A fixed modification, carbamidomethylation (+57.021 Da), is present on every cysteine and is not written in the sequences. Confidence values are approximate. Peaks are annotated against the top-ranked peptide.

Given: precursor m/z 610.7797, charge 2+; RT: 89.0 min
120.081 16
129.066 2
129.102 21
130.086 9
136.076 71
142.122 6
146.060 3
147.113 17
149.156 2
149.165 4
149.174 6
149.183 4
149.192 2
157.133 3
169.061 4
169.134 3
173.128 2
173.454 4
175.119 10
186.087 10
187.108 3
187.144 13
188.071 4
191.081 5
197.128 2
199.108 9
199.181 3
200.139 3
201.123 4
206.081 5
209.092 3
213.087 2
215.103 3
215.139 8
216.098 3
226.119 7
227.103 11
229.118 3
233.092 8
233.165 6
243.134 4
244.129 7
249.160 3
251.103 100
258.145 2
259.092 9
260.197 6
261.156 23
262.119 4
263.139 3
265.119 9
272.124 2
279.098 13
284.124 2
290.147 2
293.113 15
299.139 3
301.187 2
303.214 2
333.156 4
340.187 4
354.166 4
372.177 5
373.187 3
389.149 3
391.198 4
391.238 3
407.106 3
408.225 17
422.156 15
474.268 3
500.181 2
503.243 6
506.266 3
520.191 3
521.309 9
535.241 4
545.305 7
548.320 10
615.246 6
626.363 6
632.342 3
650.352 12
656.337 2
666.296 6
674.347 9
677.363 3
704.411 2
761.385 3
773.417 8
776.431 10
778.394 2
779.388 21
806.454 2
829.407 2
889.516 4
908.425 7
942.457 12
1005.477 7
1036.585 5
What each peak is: 147.11 -> y1, 261.16 -> y2, 408.23 -> y3, 521.31 -> y4, 650.35 -> y5, 779.39 -> y6, 942.46 -> y7, 279.10 -> b2, 129.10 -> y1-H2O, 130.09 -> y1-NH3, 244.13 -> y2-NH3, 391.20 -> y3-NH3, 632.34 -> y5-H2O, 761.39 -> y6-H2O, 251.10 -> a2, 215.14 -> internal EL-CO, 243.13 -> internal EL, 259.09 -> internal EE, 262.12 -> internal FN, 265.12 -> internal YE-CO, 293.11 -> internal YE, 354.17 -> internal EEL-H2O, 372.18 -> internal EEL, 422.16 -> internal YEE, 535.24 -> internal YEEL, 120.08 -> immonium F, 136.08 -> immonium Y
Best candidate: DYYEELFNK (0.99)
Mods: none; Precursor error: +4.2 ppm; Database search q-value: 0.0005; Residues the ladder does not order: D1-Y2

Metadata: organism=Fusobacterium nucleatum subsp. nucleatum ATCC 23726. Sample conditions: strain: ATCC 23726; material: cells; genome: NZ_CP028109.1. The proteins had been digested by trypsin. Fragmentation: HCD; instrument: Orbitrap Fusion.